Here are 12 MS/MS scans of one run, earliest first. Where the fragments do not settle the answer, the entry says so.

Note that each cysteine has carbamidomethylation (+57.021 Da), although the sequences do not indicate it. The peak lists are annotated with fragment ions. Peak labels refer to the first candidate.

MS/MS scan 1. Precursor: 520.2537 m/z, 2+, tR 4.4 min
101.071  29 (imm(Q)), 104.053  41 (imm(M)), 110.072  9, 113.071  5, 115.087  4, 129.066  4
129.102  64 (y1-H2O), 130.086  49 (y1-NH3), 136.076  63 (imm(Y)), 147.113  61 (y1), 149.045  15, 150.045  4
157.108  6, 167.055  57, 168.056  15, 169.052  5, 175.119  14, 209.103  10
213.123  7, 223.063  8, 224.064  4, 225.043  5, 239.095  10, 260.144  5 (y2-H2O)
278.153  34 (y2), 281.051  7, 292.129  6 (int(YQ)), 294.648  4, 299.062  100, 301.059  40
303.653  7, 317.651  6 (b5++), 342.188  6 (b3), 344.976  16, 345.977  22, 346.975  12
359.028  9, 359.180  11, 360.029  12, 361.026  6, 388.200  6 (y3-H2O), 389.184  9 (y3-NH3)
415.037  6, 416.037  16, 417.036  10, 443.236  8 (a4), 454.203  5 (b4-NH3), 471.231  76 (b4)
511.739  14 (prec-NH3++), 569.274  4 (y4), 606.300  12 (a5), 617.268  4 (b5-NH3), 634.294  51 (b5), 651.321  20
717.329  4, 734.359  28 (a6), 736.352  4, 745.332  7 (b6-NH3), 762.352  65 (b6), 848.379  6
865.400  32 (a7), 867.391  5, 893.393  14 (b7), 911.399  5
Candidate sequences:
- RANEYQMK (very strong, 99%)
Elemental formula: C43H70N14O14S
Mass error: +1.1 ppm
Species: Chlamydomonas reinhardtii

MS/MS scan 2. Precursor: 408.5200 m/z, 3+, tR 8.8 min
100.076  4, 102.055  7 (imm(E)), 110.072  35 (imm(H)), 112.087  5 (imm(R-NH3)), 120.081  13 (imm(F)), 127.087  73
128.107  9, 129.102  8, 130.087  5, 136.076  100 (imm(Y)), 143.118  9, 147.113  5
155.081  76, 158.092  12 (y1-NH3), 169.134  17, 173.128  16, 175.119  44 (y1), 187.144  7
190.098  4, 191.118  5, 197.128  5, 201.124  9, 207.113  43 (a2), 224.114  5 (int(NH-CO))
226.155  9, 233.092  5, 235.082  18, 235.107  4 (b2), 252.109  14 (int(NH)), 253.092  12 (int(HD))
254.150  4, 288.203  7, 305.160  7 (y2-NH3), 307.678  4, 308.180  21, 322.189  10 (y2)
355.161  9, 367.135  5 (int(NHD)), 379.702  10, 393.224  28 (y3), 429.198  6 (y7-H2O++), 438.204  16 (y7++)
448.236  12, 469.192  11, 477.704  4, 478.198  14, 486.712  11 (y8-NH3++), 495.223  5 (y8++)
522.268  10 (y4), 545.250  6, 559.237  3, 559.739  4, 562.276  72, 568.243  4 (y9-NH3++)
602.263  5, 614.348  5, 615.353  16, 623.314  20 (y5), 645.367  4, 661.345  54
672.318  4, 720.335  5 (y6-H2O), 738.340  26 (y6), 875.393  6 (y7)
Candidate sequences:
- AYNHDTEAFR (very strong, 99%)
Elemental formula: C53H74N16O18
Mass error: +1.2 ppm
Another precursor seems to contribute: GPVNCIR [z=2] - b2 155.081, b3 254.150, y2 288.203, y3 448.236, y4 562.276, y5 661.345

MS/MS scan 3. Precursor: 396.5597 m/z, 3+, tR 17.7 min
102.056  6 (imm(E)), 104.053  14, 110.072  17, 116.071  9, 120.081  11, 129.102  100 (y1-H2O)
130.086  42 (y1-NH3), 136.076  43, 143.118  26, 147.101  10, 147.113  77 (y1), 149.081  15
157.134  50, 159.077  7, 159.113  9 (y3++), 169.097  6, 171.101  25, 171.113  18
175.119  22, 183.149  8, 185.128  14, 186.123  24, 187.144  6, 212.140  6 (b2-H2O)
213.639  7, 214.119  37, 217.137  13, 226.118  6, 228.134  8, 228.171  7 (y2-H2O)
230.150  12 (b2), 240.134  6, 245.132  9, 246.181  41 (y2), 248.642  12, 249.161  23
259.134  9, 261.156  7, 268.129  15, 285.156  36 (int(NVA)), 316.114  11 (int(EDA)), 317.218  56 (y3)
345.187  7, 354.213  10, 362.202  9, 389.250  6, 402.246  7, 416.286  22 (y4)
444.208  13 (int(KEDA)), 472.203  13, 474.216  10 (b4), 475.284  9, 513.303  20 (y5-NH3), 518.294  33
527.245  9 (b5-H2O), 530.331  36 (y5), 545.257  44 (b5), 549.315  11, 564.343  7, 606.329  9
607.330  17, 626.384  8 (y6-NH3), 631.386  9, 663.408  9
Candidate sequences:
- TKEDALNVAVK (very strong, 99%)
Elemental formula: C51H90N14O18
Mass error: +1.3 ppm
Species: Chlamydomonas reinhardtii

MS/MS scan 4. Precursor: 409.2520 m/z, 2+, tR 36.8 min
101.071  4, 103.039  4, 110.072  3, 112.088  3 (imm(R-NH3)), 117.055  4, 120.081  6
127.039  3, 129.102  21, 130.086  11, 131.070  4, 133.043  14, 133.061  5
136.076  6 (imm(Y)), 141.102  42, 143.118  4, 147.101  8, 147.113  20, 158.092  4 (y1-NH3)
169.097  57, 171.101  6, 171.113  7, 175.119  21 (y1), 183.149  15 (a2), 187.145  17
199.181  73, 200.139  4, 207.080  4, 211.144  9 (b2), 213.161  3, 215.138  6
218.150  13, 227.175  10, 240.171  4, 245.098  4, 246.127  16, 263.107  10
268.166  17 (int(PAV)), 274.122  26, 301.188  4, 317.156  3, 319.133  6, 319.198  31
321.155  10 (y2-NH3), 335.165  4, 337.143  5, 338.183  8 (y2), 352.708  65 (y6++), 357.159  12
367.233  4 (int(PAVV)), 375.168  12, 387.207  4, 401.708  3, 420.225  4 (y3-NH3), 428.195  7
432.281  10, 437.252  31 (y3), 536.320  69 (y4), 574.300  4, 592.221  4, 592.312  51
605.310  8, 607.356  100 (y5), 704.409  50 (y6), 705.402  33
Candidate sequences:
- IPAVVYR (very strong, 99%)
Elemental formula: C39H64N10O9
Mass error: +4.5 ppm
Another precursor seems to contribute: LLCLTAK [z=2] - y1 147.113, y2 218.150, b2 227.175, y3 319.198, b3 387.207, y4 432.281, y5 592.312

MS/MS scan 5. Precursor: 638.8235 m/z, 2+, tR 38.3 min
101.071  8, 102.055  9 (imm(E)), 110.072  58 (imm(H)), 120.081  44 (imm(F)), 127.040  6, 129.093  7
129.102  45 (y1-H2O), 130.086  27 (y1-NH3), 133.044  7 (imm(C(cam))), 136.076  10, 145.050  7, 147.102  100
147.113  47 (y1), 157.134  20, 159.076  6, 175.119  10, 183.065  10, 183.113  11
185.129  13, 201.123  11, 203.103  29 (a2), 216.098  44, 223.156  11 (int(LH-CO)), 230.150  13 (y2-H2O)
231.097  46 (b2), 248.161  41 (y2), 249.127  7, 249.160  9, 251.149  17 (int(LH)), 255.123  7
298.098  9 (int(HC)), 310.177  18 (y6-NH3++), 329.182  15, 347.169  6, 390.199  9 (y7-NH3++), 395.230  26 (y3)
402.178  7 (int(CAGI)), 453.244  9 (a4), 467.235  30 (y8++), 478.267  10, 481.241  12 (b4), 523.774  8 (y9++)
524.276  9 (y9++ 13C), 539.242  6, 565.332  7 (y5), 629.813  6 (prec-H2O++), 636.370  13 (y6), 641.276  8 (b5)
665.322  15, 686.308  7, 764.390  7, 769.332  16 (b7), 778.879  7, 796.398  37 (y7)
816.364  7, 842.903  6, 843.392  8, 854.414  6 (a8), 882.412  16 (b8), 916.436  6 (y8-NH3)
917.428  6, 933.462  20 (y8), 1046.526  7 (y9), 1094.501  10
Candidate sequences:
- TELHCAGIFTK (very strong, 99%)
Elemental formula: C56H89N15O17S
Mass error: +3.4 ppm
Species: Chlamydomonas reinhardtii

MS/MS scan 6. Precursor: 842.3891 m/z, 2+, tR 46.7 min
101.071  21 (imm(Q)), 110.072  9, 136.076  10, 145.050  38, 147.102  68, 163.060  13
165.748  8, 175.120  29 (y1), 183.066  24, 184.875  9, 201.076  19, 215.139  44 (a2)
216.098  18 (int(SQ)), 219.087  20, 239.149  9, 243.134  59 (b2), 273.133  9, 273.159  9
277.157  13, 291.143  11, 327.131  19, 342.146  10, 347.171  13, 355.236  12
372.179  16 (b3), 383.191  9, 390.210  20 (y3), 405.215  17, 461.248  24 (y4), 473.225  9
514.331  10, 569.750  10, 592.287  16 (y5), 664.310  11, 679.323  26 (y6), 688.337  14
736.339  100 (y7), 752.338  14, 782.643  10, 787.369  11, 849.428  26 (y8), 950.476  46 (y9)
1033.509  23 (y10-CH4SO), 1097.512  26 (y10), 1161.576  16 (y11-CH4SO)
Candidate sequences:
- LEESQM[Oxidation]TLGSMATNR (very strong, 99%)
Elemental formula: C66H114N20O27S2
Mass error: +1.9 ppm
Species: Chlamydomonas reinhardtii

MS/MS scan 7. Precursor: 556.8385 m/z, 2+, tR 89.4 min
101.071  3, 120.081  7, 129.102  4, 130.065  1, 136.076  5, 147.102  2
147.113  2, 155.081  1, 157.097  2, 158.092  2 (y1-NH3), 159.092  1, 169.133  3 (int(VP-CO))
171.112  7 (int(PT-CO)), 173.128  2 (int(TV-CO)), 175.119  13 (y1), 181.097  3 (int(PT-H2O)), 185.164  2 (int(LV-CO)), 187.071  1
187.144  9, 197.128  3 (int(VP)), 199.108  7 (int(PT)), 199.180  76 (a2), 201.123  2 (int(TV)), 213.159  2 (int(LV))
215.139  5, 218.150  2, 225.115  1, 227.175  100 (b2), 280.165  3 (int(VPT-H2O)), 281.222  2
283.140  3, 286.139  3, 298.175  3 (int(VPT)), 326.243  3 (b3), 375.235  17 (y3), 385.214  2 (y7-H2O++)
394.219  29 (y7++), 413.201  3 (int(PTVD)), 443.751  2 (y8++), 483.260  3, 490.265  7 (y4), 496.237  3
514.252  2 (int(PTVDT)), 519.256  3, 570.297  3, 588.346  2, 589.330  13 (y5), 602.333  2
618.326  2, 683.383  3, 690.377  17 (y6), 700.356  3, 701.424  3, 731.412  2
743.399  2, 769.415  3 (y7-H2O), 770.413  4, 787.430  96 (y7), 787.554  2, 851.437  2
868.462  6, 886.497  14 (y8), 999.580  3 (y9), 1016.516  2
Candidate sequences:
- ILVPTVDTVR (weak, 50%)
- IIVPTVDTVR (weak, 50%)
The I/L forms fit the peaks equally well.

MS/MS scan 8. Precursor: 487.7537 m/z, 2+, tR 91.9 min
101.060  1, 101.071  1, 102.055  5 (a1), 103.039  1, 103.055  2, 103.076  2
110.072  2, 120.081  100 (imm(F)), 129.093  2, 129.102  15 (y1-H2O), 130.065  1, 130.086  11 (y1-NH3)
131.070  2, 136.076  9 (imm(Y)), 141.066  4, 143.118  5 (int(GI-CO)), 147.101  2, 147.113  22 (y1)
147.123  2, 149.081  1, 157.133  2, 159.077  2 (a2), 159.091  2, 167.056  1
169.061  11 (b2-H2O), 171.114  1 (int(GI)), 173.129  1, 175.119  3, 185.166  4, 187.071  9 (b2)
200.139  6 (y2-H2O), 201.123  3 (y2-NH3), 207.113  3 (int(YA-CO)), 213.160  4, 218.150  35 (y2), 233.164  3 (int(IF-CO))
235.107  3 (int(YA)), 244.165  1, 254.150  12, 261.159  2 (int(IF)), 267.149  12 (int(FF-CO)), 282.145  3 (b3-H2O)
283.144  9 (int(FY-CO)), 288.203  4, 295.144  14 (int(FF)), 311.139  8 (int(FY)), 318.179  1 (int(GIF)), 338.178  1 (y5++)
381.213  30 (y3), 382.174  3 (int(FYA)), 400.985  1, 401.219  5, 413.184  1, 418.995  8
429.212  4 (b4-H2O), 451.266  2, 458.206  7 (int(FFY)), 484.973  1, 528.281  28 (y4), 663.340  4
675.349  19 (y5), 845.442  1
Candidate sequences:
- EGIFFYAK (very strong, 99%)
Elemental formula: C49H67N9O12
Mass error: +2.0 ppm

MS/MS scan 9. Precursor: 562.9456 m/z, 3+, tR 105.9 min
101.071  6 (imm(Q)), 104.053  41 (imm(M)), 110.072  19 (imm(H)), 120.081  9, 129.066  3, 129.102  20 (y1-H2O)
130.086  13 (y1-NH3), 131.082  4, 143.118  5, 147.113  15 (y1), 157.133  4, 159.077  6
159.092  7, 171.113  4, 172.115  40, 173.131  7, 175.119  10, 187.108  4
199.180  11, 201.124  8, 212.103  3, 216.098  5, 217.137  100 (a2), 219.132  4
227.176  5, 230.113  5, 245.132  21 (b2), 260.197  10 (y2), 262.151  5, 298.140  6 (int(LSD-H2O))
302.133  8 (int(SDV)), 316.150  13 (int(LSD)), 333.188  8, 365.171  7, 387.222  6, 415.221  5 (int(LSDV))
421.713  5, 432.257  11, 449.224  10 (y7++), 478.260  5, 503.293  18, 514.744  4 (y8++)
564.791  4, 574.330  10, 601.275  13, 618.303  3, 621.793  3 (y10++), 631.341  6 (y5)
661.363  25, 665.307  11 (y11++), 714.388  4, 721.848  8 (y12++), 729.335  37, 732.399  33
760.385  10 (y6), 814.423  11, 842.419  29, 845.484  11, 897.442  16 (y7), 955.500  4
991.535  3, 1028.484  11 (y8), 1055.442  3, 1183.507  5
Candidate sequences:
- MLLSDVMHENEQLK (very strong, 99%)
Elemental formula: C71H119N19O24S2
Mass error: +1.9 ppm
Species: Chlamydomonas reinhardtii
Another precursor seems to contribute: RPTMDQILASAAVASR [z=3] - y1 175.119, y2 262.151, y3 333.188, y4 432.257, y5 503.293, y6 574.330, b5 601.275, y7 661.363, b6 729.335, y8 732.399, b7 842.419, y9 845.484, b8 955.500

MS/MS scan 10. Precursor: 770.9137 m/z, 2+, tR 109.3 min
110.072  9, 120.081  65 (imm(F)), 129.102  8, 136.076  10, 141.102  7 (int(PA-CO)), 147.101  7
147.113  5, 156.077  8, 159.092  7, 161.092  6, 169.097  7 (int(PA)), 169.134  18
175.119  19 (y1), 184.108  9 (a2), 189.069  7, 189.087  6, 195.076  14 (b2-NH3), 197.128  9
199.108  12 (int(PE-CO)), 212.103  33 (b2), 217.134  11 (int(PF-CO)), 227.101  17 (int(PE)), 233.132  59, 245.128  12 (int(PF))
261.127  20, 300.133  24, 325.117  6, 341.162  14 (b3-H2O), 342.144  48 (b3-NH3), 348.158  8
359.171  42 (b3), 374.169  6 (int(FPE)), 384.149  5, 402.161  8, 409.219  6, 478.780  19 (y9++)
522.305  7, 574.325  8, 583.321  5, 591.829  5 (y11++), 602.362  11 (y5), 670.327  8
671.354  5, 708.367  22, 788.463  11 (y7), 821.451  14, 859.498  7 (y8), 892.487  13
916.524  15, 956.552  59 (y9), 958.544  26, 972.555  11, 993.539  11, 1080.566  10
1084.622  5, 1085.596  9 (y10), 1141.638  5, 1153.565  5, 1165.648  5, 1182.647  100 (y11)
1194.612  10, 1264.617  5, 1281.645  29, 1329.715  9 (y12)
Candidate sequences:
- NPFPEPASVSVQLR (very strong, 99%)
Elemental formula: C69H109N19O21
Mass error: +5.4 ppm
Species: Chlamydomonas reinhardtii

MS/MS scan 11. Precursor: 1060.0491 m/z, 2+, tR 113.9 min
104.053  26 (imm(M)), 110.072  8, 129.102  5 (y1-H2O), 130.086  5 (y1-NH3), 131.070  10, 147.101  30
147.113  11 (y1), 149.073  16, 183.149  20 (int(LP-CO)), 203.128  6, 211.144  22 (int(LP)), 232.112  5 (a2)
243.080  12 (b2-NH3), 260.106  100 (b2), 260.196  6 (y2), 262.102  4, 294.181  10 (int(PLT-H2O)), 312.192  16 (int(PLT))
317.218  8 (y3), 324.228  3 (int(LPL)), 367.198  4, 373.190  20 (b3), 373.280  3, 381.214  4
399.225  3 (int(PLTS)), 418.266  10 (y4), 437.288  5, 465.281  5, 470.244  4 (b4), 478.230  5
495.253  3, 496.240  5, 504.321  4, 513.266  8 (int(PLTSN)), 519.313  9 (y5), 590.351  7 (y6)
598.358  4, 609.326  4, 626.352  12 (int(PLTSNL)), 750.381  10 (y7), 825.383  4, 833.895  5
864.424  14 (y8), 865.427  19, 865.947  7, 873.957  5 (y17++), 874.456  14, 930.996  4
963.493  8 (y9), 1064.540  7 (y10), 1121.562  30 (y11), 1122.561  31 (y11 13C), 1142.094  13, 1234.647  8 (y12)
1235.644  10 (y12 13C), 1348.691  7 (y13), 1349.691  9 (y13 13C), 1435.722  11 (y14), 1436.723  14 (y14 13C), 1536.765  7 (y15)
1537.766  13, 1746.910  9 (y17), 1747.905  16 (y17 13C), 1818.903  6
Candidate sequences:
- MQLPLTSNLGTVNCATTGIK (very strong, 99%)
Elemental formula: C89H155N25O30S2
Mass error: +1.1 ppm

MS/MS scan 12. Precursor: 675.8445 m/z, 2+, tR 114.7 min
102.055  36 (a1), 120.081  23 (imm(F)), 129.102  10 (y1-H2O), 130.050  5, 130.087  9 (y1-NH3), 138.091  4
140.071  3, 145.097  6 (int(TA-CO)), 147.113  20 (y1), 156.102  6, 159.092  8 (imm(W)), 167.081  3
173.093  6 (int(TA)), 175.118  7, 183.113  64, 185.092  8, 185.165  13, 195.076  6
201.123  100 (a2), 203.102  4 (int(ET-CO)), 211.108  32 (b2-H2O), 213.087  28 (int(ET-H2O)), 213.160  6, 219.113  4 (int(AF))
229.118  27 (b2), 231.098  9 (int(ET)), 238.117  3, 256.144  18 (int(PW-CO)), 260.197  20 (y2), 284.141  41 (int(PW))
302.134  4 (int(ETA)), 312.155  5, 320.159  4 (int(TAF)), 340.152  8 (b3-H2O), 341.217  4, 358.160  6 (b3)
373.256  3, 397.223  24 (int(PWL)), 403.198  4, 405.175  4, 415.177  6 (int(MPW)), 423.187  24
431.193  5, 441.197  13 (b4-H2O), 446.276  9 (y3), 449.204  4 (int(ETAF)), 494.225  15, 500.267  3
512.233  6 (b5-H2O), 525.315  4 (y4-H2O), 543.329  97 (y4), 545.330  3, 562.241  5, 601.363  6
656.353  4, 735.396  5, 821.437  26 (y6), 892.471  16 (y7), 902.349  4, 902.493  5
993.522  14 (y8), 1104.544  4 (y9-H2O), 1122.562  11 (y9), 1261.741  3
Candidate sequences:
- EVETAFMPWLK (very strong, 99%)
Elemental formula: C64H95N13O17S
Mass error: +4.1 ppm
Species: Chlamydomonas reinhardtii

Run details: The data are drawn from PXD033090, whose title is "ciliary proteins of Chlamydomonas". Origin (species): Chlamydomonas reinhardtii. Sample details: strain: 21gr (CC-1690, mt+); genotype: wild type; material: cilia. Peptides were produced with trypsin as the protease. For these measurements the instrument was Q Exactive HF and fragmentation was done by HCD.